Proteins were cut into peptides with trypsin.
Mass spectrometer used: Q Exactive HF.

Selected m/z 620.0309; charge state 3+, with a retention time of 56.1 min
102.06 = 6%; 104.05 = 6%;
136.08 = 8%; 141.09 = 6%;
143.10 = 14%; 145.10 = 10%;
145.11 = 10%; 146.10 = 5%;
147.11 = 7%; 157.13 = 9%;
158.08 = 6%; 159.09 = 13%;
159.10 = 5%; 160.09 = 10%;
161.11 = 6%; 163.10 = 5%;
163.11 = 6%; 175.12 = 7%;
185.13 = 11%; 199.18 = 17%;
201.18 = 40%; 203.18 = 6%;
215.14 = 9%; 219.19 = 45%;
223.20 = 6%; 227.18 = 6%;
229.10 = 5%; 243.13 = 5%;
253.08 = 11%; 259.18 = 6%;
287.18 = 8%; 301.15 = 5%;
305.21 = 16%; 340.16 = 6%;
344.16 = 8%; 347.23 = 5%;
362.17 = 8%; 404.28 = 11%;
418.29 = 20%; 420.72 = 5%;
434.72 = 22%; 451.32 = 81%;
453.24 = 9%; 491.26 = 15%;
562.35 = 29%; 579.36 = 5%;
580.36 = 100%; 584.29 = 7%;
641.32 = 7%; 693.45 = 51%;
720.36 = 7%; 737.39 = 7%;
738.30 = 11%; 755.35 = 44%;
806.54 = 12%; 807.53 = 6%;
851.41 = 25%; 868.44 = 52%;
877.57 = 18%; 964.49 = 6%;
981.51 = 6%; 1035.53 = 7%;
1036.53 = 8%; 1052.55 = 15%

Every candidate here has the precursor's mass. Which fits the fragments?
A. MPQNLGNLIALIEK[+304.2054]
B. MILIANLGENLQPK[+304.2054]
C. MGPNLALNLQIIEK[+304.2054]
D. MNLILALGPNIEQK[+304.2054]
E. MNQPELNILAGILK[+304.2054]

Answer: A

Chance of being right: 99%
Marked peaks:
  451.32 y1
  580.36 y2
  693.45 y3
  347.23 y3++
  806.54 y4
  877.57 y5
  229.10 b2
  584.29 b5
  641.32 b6
  755.35 b7
  868.44 b8
  981.51 b9
  1052.55 b10
  562.35 y2-H2O
  851.41 b8-NH3
  964.49 b9-NH3
  1035.53 b10-NH3
  157.13 int(IA-CO)
  185.13 int(IA)
  199.18 int(LI-CO)
  215.14 int(IE-CO)
  227.18 int(LI)
  243.13 int(IE)
  340.16 int(PQN)
  453.24 int(PQNL)
  102.06 imm(E)
  104.05 imm(M)
  305.21 cleaved tag
  1036.53 b10-NH3 13C